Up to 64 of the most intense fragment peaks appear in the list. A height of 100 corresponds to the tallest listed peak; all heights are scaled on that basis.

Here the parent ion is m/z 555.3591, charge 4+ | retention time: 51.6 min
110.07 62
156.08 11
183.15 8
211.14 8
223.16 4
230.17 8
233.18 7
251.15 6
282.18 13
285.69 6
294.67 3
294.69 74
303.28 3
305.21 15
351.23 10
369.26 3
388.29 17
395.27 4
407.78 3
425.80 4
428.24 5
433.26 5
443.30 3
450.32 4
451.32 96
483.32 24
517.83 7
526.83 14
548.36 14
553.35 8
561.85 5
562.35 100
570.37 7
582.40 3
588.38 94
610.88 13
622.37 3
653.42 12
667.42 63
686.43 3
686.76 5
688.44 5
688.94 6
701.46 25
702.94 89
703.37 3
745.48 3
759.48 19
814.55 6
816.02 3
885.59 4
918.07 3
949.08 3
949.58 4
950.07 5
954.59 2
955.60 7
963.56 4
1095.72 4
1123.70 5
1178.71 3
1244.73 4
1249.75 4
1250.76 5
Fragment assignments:
ion	m/z
y_1+	451.32
y_2+	588.38
y_2++	294.69
y_3+	701.46
y_3++	351.23
y_4+	814.55
y_4++	407.78
y_5+	885.59
y_5++	443.30
y_7+	1095.72
b_1++	369.26
b_2++	425.80
b_3++	483.32
b_4++	526.83
b_5+	1123.70
b_5++	562.35
b_6++	610.88
b_7++	667.42
b_8++	702.94
b_9++	759.48
b_10++	816.02
y_2-H2O+	570.37
b_4-H2O++	517.83
b_5-H2O++	553.35
internal PL-CO	183.15
internal PL	211.14
internal LH-CO	223.16
internal LH	251.15
internal APL	282.18
internal PLAL	395.27
H immonium	110.07
cleaved tag	305.21
Interpretation: (+304.21)-K(+304.21)IDSAPLALLHK(+304.21)
Certainty: very strong, 99%
Next best: none
Formula: C84[13C]21H179N19[15N]6O25; Backbone bonds with an ion: 11 of 11; Protein match: Serine/threonine-protein kinase Chk1 (CHEK1, O14757); Measured neutral mass: 2217.407 Da

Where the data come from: The sample derives from Homo sapiens. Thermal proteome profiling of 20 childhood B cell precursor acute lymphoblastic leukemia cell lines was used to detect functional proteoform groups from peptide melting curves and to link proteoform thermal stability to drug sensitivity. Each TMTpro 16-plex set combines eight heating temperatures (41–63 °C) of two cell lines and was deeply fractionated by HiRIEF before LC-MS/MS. Sample conditions: material: cells; health: childhood B cell precursor acute lymphoblastic leukemia; extract: soluble protein after heat treatment; fraction: 55. The proteins underwent trypsin digestion. Instrument and fragmentation method: Q Exactive HF, HCD.